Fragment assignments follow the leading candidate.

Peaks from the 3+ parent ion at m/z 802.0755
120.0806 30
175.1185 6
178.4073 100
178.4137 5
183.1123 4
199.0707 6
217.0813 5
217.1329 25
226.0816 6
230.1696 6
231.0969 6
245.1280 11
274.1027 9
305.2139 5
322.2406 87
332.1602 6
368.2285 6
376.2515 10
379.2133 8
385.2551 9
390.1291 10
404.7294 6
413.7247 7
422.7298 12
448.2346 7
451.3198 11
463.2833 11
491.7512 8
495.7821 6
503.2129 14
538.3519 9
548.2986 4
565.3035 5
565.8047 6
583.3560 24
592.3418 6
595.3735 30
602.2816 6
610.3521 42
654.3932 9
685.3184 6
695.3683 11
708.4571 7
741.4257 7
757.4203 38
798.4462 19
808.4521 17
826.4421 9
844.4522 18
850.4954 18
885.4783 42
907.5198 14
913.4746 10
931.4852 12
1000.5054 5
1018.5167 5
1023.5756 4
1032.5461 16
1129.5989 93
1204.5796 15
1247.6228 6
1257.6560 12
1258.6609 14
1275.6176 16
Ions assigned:
m/z 175.12: y1
m/z 385.26: y3
m/z 583.36: y5
m/z 654.39: y6
m/z 741.43: y7
m/z 798.45: y8
m/z 885.48: y9
m/z 1032.55: y10
m/z 1129.60: y11
m/z 565.30: y11++
m/z 1257.66: y13
m/z 376.25: b1
m/z 463.28: b2
m/z 610.35: b3
m/z 757.42: b4
m/z 844.45: b5
m/z 931.49: b6
m/z 1018.52: b7
m/z 1204.58: b9
m/z 1275.62: b10
m/z 368.23: y3-NH3
m/z 592.34: b3-H2O
m/z 826.44: b5-H2O
m/z 913.47: b6-H2O
m/z 1000.51: b7-H2O
m/z 1247.62: a10
m/z 199.07: int(SE-H2O)
m/z 217.08: int(SE)
m/z 217.13: int(PF-CO)
m/z 245.13: int(PF)
m/z 274.10: int(SEG)
m/z 332.16: int(PFS)
m/z 120.08: Imm-F
m/z 305.21: whole tag
m/z 565.80: y11++ 13C
m/z 1258.66: y13 13C
Interpretation: [TMTpro]-ASFFSSSEGAPFSGSAPTPLR
Confidence: secure, 99%
Elemental formula: C102[13C]7H163N25[15N]2O34 | Theoretical neutral mass: 2403.2031 Da | Error: +0.6 ppm | Cleavages seen: 18 of 20 | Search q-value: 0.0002 | Protein: Transcription factor Gibbin (AHDC1, Q5TGY3) | Position in protein: 1035-1055 | Taxon: Homo sapiens | Observed mass: 2403.205 Da

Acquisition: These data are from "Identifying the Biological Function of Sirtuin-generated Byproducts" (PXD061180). The sample is from Homo sapiens. Recorded for this sample: strain: HCT116; material: cell lysate; extract: soluble fraction after 48-58 °C heat gradient; multiplexed treatments: water control, O-acetyl-ADP-ribose, ADP-ribose, nicotinamide, NAD, AMP (1 mM each). The enzyme used for digestion was trypsin. Measured on Orbitrap Fusion Lumos (HCD).